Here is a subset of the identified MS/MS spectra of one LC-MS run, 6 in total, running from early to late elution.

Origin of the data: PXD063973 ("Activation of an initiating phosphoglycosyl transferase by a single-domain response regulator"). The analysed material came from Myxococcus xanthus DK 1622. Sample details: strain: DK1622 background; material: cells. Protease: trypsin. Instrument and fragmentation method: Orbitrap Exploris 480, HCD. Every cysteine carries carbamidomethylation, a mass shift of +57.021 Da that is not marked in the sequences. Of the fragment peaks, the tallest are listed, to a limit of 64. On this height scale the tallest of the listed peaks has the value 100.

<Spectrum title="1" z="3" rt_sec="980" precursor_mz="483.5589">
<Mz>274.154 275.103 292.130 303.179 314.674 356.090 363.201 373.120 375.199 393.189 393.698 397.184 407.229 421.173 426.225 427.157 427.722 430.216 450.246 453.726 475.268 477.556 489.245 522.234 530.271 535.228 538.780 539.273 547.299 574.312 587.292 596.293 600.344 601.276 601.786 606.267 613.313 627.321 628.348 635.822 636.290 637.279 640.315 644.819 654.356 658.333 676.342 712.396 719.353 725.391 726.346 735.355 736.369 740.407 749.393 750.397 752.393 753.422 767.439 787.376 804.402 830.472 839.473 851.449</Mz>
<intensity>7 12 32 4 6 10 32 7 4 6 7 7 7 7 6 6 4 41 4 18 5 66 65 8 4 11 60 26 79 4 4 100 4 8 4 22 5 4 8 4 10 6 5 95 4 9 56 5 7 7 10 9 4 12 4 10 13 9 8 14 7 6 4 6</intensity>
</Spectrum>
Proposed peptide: CPDVAIRDEMSR
Estimated confidence: 99%
Also possible: none found
Residues whose order the peaks leave open: R7-D8, M10-R12
Assignments:
| m/z | ion |
|---|---|
| 596.29 | y10²⁺ |
| 644.82 | y11²⁺ |
| 477.56 | precursor-H2O³⁺ |
| 489.25 | y8²⁺ |
| 538.78 | y9²⁺ |
| 430.22 | y11³⁺ |
| 453.73 | y7²⁺ |
| 522.23 | y4 |
| 373.12 | b3 |
| 397.18 | y6²⁺ |
| 393.19 | y3 |
| 587.29 | y10-H2O²⁺ |
| 530.27 | y9-NH3²⁺ |

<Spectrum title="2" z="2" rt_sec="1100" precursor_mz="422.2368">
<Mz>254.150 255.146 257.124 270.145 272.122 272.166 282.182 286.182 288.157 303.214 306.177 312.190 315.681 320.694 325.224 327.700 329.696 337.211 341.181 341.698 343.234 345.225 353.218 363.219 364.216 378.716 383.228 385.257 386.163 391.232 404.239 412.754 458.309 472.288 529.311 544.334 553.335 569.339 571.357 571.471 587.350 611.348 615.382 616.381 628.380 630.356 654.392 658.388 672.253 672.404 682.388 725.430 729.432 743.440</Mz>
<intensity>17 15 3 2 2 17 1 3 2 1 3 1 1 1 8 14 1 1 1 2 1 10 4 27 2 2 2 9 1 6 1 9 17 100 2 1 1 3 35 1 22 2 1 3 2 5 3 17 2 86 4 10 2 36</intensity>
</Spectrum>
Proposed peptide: GGAAELLGR
Estimated confidence: 90%
Also possible: none found
Residues whose order the peaks leave open: L7-R9
Assignments:
| m/z | ion |
|---|---|
| 587.35 | y5 |
| 458.31 | y4 |
| 658.39 | y6 |
| 345.23 | y3 |
| 257.12 | b4 |
| 569.34 | y5-H2O |
| 729.43 | y7 |
| 329.70 | y6²⁺ |
| 320.69 | y6-H2O²⁺ |
| 386.16 | b5 |
Likely interfering peptide: VATVSLPR [z=2] - y3 385.26, y4 472.29, y5 571.36, y6 672.40, y7 743.44

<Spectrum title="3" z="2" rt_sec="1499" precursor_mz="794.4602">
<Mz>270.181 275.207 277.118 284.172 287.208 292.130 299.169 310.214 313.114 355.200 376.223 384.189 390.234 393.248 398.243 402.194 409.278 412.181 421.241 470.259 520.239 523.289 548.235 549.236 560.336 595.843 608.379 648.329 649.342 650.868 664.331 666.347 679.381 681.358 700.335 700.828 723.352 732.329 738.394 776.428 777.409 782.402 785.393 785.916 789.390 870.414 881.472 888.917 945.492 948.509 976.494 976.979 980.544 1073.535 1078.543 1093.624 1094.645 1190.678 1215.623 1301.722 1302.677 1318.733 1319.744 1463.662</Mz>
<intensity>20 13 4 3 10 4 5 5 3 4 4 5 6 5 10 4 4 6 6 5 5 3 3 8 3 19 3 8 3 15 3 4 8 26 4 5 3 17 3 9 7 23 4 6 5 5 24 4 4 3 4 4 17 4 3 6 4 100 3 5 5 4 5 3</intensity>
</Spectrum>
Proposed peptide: AVVQPLVVTPNPEPK
Estimated confidence: 99%
Also possible: none found
Residues whose order the peaks leave open: A1-V3, P10-N11, P12-K15
Assignments:
| m/z | ion |
|---|---|
| 1190.68 | y11 |
| 681.36 | y6 |
| 881.47 | y8 |
| 782.40 | y7 |
| 270.18 | b3 |
| 595.84 | y11²⁺ |
| 980.54 | y9 |
| 650.87 | y12-H2O²⁺ |
| 398.24 | b4 |
| 1093.62 | y10 |
| 470.26 | y4 |
| 310.21 | PLV internal |
| 1319.74 | y12 iso1 |
| 1301.72 | y12-NH3 |
| 1318.73 | y12 |
| 409.28 | PLVV internal |
| 355.20 | y3-H2O |
| 664.33 | y6-NH3 |
| 608.38 | b6 |

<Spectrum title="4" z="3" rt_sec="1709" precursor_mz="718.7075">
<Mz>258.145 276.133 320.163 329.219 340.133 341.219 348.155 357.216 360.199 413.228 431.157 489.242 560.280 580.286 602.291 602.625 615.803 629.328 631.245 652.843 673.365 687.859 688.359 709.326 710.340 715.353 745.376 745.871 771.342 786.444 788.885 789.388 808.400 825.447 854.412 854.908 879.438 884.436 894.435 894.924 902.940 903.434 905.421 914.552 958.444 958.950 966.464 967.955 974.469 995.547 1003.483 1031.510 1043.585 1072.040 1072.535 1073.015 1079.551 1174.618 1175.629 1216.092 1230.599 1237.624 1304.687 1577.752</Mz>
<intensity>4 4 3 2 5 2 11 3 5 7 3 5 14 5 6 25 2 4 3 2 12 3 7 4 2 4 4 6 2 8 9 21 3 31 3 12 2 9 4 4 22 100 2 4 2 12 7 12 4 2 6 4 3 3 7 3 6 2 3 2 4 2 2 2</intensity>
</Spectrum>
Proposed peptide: KPEDSVDIFQAVPVGAEAGPK
Estimated confidence: 90%
Also possible: none found
Residues whose order the peaks leave open: K1-D7, P13-V14, G15-K21
Assignments:
| m/z | ion |
|---|---|
| 825.45 | y9 |
| 884.44 | b8 |
| 413.23 | y9²⁺ |
| 580.29 | b10²⁺ |
| 1230.60 | b11 |
| 629.33 | y7 |
| 1031.51 | b9 |
| 615.80 | b11²⁺ |
| 771.34 | b7 |
| 995.55 | y11 |
Likely interfering peptide: FAEPMSDAEMEKLLAEQGR [z=3] - b3 348.16, y3 360.20, y4 489.24, y5 560.28, y6 673.37, y7 786.44, y9 1043.59, y10 1174.62

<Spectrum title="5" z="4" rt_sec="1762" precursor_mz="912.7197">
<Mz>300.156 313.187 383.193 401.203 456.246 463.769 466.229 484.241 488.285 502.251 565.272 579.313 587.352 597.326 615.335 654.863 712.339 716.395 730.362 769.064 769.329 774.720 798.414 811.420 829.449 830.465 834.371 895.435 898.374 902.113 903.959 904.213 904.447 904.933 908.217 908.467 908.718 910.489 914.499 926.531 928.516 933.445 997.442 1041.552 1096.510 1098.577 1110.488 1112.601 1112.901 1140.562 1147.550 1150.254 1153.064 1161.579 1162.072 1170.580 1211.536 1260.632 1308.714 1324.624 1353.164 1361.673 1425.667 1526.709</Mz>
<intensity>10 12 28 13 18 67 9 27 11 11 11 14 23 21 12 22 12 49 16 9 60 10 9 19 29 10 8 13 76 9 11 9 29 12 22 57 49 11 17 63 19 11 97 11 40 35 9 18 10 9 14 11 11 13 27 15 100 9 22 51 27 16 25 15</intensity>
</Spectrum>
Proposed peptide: QALDSAGLKPEQVSYVEAHGTGTPIGDPIEVEALR
Estimated confidence: 90%
Also possible: none found
Residues whose order the peaks leave open: Q1-A2, D4-E17, A18-T23, P24-I25, P28-I29, E32-R35
Assignments:
| m/z | ion |
|---|---|
| 463.77 | y8²⁺ |
| 926.53 | y8 |
| 908.47 | b17²⁺ |
| 716.40 | y6 |
| 1098.58 | y10 |
| 383.19 | PIGD internal |
| 1162.07 | b23-NH3²⁺ |
| 1353.16 | b27-NH3²⁺ |
| 587.35 | y5 |
| 654.86 | y12²⁺ |
| 908.22 | precursor-H2O⁴⁺ |
| 1308.71 | y12 |
| 597.33 | y11-H2O²⁺ |
| 1361.67 | b27²⁺ |
| 1170.58 | b23²⁺ |
| 1161.58 | b23-H2O²⁺ |
| 313.19 | b3 |
| 1041.55 | y9 |
| 488.29 | y4 |
| 1150.25 | y33³⁺ |
| 1260.63 | y24-H2O²⁺ |
Likely interfering peptide: GLETTLDVVEGM[Oxidation]QFDR [z=2] - b3 300.16, b4 401.20, b5 502.25, y4 565.27, b6 615.34, b7 730.36, y6 769.33, y7 898.37, y8 997.44, y9 1096.51, y10 1211.54, y11 1324.62, y12 1425.67, y13 1526.71

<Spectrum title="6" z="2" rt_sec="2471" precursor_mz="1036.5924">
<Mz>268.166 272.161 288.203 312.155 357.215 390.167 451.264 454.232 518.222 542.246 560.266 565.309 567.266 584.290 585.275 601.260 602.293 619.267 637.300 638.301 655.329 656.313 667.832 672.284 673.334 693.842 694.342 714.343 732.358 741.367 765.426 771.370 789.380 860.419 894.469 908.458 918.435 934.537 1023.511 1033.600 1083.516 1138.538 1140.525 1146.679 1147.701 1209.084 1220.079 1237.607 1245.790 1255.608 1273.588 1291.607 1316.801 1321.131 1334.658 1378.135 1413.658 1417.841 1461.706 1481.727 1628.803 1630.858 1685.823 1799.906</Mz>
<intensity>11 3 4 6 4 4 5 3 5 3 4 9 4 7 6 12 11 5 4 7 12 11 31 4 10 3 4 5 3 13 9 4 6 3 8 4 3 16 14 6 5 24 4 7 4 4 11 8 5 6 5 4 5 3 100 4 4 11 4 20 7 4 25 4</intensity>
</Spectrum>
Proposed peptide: ALADANVTAVLVPTSTLFLR
Estimated confidence: 90%
Also possible: none found
Residues whose order the peaks leave open: A1-V7, A9-V10, P13-F18, L19-R20
Assignments:
| m/z | ion |
|---|---|
| 934.54 | y8 |
| 655.33 | b7 |
| 1417.84 | y13 |
| 1146.68 | y10 |
| 1033.60 | y9 |
| 1316.80 | y12 |
| 288.20 | y2 |